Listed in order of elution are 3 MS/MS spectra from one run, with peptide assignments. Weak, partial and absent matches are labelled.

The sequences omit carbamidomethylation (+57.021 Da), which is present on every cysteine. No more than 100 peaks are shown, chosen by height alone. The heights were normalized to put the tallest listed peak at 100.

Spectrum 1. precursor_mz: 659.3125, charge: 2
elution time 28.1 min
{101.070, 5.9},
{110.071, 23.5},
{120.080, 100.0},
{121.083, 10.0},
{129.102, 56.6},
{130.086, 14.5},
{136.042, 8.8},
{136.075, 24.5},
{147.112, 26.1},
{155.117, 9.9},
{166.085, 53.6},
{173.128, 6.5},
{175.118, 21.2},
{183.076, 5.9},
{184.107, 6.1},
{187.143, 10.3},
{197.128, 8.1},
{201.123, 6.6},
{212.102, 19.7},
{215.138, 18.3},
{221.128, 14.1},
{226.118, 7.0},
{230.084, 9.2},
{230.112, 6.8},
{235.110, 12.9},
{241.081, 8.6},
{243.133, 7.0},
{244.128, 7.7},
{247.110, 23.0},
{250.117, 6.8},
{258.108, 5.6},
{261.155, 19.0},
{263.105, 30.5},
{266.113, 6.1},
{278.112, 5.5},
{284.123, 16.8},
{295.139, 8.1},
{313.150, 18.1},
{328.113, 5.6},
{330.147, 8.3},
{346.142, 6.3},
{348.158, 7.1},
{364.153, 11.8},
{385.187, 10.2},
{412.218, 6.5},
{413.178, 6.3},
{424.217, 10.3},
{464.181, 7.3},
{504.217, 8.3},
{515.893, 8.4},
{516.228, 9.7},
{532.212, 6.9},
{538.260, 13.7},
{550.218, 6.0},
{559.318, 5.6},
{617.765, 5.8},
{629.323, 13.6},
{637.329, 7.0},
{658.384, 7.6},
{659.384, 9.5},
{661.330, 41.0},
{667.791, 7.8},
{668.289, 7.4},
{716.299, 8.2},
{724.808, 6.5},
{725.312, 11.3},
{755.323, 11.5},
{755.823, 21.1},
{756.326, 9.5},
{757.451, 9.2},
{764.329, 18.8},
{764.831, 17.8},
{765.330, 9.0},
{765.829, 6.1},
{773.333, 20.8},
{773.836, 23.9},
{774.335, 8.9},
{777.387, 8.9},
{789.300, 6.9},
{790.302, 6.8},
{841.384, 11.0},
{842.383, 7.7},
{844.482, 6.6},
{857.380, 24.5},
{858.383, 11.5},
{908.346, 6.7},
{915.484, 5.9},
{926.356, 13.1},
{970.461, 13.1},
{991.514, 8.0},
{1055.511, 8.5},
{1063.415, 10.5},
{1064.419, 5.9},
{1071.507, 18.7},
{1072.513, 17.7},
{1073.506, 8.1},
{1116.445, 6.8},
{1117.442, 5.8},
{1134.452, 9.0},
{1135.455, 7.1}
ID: VM[+15.9949]TLGM[+31.9898]VNYNK [0.85]
Modifications: oxidation on M2 and dioxidation on M6; Precursor mass error: -0.0 ppm; Measured neutral mass: 1316.610 Da
Fragment ions:
- y1-H2O, 129.102
- y1, 147.112
- immonium Y, 136.075
- y7, 857.380
- b2, 247.110
- y2, 261.155
- y9, 1071.507
- y9 13C, 1072.513
- y1-NH3, 130.086
- y4, 538.260
- y8, 970.461
- y7 13C, 858.383
- y3, 424.217
- b3-H2O, 330.147
- y2-NH3, 244.128
- b3, 348.158
- y5, 637.329

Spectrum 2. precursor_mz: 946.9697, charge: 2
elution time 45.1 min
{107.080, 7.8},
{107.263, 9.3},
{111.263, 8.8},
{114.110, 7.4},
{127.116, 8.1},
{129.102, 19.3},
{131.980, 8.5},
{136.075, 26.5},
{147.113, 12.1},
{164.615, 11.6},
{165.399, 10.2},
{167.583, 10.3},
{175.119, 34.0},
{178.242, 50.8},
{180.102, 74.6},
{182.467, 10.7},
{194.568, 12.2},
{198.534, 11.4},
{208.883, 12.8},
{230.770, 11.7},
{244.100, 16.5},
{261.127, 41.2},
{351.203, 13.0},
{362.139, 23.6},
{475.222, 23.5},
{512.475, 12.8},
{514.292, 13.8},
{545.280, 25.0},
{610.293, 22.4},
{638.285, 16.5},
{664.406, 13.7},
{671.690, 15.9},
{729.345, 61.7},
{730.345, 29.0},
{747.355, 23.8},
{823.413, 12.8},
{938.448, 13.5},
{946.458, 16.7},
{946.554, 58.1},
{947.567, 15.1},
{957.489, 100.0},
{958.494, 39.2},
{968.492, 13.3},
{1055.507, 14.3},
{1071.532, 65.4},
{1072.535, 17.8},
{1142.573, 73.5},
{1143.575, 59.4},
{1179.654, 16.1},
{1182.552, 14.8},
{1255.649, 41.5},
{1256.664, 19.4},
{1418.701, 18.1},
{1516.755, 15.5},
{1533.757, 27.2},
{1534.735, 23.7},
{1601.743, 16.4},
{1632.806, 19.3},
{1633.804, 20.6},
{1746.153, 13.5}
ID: LM[+15.9949]VDYIANPIW[+15.9949]QQNR [0.75]
Measured neutral mass: 1891.925 Da
Fragment ions:
- y7, 957.489
- y9, 1142.573
- y8, 1071.532
- y9 13C, 1143.575
- y10, 1255.649
- b2, 261.127
- y7 13C, 958.494
- y1, 175.119
- y12, 1533.757
- immonium Y, 136.075
- y4, 545.280
- y5, 747.355
- internal M[+15.9949]VD, 362.139
- b4, 475.222
- a5, 610.293
- y13 13C, 1633.804
- y13, 1632.806
- y11, 1418.701
- y8 13C, 1072.535
- b5, 638.285
- precursor-NH3 2+, 938.448

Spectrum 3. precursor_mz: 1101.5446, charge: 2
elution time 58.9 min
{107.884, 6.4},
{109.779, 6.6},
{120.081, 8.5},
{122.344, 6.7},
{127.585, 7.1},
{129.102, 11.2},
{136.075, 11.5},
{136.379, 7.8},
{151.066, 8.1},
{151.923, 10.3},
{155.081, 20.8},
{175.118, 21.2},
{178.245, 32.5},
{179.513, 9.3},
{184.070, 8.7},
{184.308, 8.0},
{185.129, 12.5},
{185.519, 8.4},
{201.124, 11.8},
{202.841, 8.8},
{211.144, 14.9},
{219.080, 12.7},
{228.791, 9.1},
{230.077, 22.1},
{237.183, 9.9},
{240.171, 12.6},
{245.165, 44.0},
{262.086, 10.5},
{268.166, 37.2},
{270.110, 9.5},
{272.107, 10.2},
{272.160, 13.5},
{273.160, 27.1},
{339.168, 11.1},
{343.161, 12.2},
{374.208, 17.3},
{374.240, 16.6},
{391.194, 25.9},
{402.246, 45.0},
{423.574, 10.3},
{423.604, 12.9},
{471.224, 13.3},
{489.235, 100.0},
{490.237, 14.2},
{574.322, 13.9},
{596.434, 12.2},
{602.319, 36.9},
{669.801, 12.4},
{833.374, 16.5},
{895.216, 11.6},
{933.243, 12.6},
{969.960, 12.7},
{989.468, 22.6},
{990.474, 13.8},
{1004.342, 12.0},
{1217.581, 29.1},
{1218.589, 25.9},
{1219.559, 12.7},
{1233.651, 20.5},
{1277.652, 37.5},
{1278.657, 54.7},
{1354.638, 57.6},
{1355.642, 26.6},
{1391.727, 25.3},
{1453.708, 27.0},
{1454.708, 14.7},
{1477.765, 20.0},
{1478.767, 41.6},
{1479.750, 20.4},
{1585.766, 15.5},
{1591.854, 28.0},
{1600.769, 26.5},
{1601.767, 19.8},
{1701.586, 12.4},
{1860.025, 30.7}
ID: [+26.0157]-VFTDIFVHDLGVNNVDESR [0.90]
Modifications: an acetaldehyde adduct on the N-terminus; Precursor mass error: -0.3 ppm; Measured neutral mass: 2201.075 Da
Fragment ions:
- b4, 489.235
- y12, 1354.638
- a2, 245.165
- b5, 602.319
- y11, 1217.581
- b2, 273.160
- y13, 1453.708
- y12 13C, 1355.642
- y14, 1600.769
- y11 13C, 1218.589
- y3, 391.194
- y9, 989.468
- y1, 175.118
- y14 13C, 1601.767
- b3, 374.208
- y7, 833.374
- y13 13C, 1454.708
- b4 13C, 490.237
- a5, 574.322
- y9 13C, 990.474
- b4-H2O, 471.224
- immonium F, 120.081

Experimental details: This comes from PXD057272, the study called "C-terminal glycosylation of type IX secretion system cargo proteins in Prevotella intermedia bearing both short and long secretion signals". This sample is of Prevotella intermedia ATCC 25611 = DSM 20706 origin. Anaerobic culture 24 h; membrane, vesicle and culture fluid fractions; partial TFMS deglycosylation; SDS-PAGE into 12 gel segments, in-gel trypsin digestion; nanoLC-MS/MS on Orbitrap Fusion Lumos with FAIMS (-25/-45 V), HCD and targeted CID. Conditions of this sample: strain: ATCC 25611; medium: brain-heart infusion and tryptic soy broth with hemin, vitamin K and cysteine; time: 24 h growth. Proteolysis was carried out with trypsin. The mass spectrometer was Orbitrap Fusion Lumos.